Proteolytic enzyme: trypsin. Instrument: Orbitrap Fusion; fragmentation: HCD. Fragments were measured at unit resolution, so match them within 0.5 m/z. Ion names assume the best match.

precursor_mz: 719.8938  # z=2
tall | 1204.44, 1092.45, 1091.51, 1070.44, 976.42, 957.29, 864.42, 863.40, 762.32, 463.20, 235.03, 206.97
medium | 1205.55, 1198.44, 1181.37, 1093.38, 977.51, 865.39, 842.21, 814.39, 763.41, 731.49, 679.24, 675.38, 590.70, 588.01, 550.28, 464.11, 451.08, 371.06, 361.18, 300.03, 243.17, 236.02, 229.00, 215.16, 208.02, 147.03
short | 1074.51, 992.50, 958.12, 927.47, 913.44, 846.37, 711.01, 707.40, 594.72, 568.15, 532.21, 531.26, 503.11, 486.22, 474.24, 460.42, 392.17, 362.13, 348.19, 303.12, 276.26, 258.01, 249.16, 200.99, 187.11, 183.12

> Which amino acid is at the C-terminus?
Lysine (K).

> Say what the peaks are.
m/z 147.03: y1
m/z 206.97: a2
m/z 235.03: b2
m/z 243.17: y2-17
m/z 348.19: b3
m/z 361.18: y3
m/z 362.13: y3+i
m/z 463.20: b4
m/z 464.11: b4+i
m/z 474.24: y4
m/z 675.38: y6
m/z 711.01: p-18(2+)
m/z 762.32: y7
m/z 763.41: y7+i
m/z 846.37: y8-17
m/z 863.40: y8
m/z 864.42: y8+i
m/z 976.42: y9
m/z 977.51: y9+i
m/z 1074.51: y10-17
m/z 1091.51: y10
m/z 1092.45: y10+i
m/z 1204.44: y11
m/z 1205.55: y11+i

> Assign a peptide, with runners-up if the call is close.
AYIDLTSSNITIK 0.99

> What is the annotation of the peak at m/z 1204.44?
m/z 1204.44 is y11: the last 11 residues (IDLTSSNITIK), charge 1+.

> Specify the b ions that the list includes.
b2, b3 and b4.

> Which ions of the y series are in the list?
y1, y3, y4, y6, y7, y8, y9, y10 and y11.

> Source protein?
Uncharacterized protein (HMPREF0389_00414, D6GS58), residues 384 to 396.